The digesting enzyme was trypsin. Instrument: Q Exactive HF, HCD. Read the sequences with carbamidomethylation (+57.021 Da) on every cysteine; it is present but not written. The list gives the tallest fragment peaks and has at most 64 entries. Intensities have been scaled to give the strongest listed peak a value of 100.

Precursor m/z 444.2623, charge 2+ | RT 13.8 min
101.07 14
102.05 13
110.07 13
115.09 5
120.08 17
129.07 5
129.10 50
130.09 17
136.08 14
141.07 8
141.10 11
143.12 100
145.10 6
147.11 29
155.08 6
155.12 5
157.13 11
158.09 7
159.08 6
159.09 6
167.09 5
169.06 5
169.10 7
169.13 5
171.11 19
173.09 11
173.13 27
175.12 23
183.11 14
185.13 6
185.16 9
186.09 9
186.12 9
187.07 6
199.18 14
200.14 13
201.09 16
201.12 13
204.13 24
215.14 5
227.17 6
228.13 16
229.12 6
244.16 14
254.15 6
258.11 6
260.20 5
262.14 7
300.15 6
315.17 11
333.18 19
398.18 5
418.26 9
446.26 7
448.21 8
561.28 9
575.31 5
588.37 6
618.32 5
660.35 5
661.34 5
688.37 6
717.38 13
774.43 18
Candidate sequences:
1. LGEAVASLK (confident)
PTMs: none
Calculated mass: 886.5124 Da
Error: -2.6 ppm
Intensity explained: 37%
Bond coverage: 6 of 8
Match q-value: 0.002
Residues the ladder does not order: A4-V5, A6-S7
Peak identities:
102.05: immonium E
129.10: y1-H2O
130.09: y1-NH3
143.12: a2
147.11: y1
171.11: b2
201.12: y4-NH3^2
258.11: internal GEA
260.20: y2
300.15: b3
418.26: y4
588.37: y6
774.43: y8